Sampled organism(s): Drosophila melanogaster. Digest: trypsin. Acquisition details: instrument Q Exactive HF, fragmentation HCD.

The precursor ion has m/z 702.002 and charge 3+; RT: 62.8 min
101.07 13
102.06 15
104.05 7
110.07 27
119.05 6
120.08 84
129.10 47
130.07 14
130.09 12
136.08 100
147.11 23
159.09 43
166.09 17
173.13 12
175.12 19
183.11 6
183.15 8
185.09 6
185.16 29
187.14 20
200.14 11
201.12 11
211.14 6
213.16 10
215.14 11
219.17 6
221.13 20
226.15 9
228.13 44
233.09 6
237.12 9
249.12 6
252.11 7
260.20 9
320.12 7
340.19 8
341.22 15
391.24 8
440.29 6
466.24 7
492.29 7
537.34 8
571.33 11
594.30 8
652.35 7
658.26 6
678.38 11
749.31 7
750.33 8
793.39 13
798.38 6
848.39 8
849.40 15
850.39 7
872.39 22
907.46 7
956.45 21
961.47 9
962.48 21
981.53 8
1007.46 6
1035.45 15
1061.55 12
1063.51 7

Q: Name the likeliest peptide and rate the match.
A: TLNHQYDYIYDWTMLK (confidence 99%)

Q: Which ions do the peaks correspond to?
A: 101.07 [immonium Q], 104.05 [immonium M], 110.07 [immonium H], 129.10 [y_1-H2O], 130.09 [y_1-NH3], 136.08 [immonium Y], 147.11 [y_1], 159.09 [immonium W], 187.14 [a_2], 215.14 [b_2], 260.20 [y_2], 391.24 [y_3], 466.24 [b_4], 492.29 [y_4], 594.30 [b_5], 678.38 [y_5], 793.39 [y_6], 872.39 [b_7], 956.45 [y_7], 1007.46 [a_8], 1035.45 [b_8]

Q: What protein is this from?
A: Casein kinase I isoform alpha (CkIalpha, P54367), residues 290 to 305.

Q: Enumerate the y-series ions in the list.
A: y1, y2, y3, y4, y5, y6 and y7.

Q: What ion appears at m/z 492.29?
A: The peak at m/z 492.29 is y_4: the last 4 residues (TMLK), charge 1+.

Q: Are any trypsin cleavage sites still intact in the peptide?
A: There are none.